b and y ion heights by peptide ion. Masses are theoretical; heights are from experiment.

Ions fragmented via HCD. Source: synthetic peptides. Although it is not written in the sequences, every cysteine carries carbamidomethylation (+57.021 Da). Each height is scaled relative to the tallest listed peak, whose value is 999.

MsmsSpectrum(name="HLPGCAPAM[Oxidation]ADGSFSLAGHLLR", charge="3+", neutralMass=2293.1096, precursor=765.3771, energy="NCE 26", mz_array=[175.12, 251.15, 476.21, 507.30, 579.32, 595.37, 636.29, 641.27, 666.40, 779.49, 804.38, 829.92, 865.44, 866.52, 951.42, 1022.49, 1100.62, 1157.64, 1272.67, 1343.71], intensity_array=[15, 581, 45, 45, 45, 119, 89, 15, 104, 60, 15, 75, 45, 104, 15, 999, 15, 60, 15, 45], annotation=["y1", "b2", "b9²⁺", "y9²⁺", "y11²⁺", "y5", "b6", "b13²⁺", "y6", "y7", "b8", "y16²⁺", "y17²⁺", "y8", "b9", "y20²⁺", "y10", "y11", "y12", "y13"])

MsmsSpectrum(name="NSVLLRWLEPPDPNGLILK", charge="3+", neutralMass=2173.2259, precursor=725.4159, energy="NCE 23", mz_array=[202.08, 301.15, 414.23, 483.78, 491.80, 532.31, 556.32, 604.84, 683.42, 754.48, 824.46, 869.50, 881.01, 937.55, 966.56, 982.58, 987.08, 1063.61, 1111.63, 1192.66], intensity_array=[33, 65, 22, 33, 22, 999, 87, 33, 22, 54, 33, 33, 65, 152, 87, 33, 65, 185, 413, 33], annotation=["b2", "b3", "b4", "y9²⁺", "b8²⁺", "y10²⁺", "b9²⁺", "b10²⁺", "b6", "y7", "y14²⁺", "b7", "y15²⁺", "y16²⁺", "y9", "b8", "y17²⁺", "y10", "b9", "y11"])

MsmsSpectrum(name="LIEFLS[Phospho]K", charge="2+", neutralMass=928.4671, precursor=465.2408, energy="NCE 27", mz_array=[147.11, 227.18, 314.11, 356.22, 427.20, 574.26, 703.31, 816.39], intensity_array=[200, 999, 90, 100, 30, 140, 440, 280], annotation=["y1", "b2", "y2", "b3", "y3", "y4", "y5", "y6"])